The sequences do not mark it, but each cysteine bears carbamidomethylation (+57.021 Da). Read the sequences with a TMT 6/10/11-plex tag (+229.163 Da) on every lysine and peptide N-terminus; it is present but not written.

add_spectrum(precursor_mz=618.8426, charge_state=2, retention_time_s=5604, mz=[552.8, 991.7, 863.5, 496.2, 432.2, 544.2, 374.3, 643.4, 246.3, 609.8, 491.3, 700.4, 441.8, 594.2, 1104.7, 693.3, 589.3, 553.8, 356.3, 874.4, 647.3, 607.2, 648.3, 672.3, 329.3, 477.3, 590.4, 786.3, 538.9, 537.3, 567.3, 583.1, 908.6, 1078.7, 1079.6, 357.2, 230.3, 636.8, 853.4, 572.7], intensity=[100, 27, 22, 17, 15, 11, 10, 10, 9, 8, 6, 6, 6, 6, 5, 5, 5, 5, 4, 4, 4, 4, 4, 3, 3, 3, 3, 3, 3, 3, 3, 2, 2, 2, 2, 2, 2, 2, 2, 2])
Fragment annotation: y2 at 246.3; b1 at 329.3; y3 at 374.3; y4 at 537.3; b3 at 544.2; y5 at 594.2; parent-H2O 2+ at 609.8; b4 at 643.4; y6 at 693.3; b5 at 700.4; b6 at 863.5; y8 at 908.6; b7 at 991.7; b8 at 1104.7
Proposed peptide: VSQVGYQLN [99%]
Modified residues: only the fixed ones | Molecular formula: C52[13C]4H90N13[15N]O17 | Calculated monoisotopic mass: 1235.6713 Da | Mass error: -0.5 ppm | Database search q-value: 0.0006 | Neutral mass: 1235.671 Da

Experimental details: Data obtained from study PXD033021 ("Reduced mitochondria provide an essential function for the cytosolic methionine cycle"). Sample source (organism): Paratrimastix pyriformis. Protein cleavage by trypsin. MS/MS on Orbitrap Fusion, fragmentation by CID. Expect fragment mass errors of up to 0.5 m/z.